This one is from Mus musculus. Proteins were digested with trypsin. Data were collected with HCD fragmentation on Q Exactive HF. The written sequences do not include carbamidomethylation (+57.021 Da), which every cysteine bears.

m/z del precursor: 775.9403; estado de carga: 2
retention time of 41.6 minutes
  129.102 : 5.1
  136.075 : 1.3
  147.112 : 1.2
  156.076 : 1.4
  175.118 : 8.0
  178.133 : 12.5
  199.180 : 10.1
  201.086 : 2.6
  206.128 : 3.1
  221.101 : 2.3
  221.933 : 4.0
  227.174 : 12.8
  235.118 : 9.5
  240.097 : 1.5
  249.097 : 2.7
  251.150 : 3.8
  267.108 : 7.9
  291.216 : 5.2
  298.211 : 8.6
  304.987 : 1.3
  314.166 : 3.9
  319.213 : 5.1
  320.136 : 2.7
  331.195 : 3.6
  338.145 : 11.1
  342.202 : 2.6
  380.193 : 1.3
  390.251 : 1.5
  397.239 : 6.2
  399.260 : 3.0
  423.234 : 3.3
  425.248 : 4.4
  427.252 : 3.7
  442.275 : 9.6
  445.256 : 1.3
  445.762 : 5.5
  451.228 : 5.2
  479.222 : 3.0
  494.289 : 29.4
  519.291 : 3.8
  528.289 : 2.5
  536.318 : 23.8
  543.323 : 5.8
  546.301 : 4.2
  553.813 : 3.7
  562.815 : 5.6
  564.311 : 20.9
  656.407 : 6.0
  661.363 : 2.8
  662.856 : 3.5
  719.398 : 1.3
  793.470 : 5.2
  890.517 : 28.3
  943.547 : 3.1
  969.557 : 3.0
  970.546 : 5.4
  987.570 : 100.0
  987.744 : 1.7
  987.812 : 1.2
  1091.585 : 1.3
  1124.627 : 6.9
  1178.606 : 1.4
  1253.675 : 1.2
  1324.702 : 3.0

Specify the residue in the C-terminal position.
Arginine [R].

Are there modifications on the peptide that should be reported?
No, none to report.

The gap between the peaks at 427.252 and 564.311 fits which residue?
Subtraction gives 137.059, which matches the residue mass of histidine (H) (137.059).

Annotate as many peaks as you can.
175.118	y1
442.275	y4
543.323	y5
656.407	y6
793.470	y7
397.239	y7 2+
890.517	y8
445.762	y8 2+
987.570	y9
494.289	y9 2+
1124.627	y10
562.815	y10 2+
1253.675	y11
1324.702	y12
662.856	y12 2+
719.398	y13 2+
227.174	b2
298.211	b3
427.252	b4
564.311	b5
661.363	b6
425.248	y4-NH3
969.557	y9-H2O
970.546	y9-NH3
553.813	y10-H2O 2+
546.301	b5-H2O
1091.585	b10-H2O
199.180	a2
399.260	a4
536.318	a5
201.086	int(AE)
235.118	int(HP)
249.097	int(EH-H2O)
251.150	int(HL)
267.108	int(EH)
320.136	int(AEH-H2O)
338.145	int(AEH)
445.256	int(PPHL)
451.228	int(LAEH)

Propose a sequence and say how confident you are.
LLAEHPPHLTPGIR
How sure: 0.99

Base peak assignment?
The ion y9 accounts for m/z 987.570: the last 9 residues (PPHLTPGIR), charge 1+.

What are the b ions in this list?
b2, b3, b4, b5 and b6.

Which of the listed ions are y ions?
y1, y4, y5, y6, y7, y8, y9, y10, y11, y12 and y13.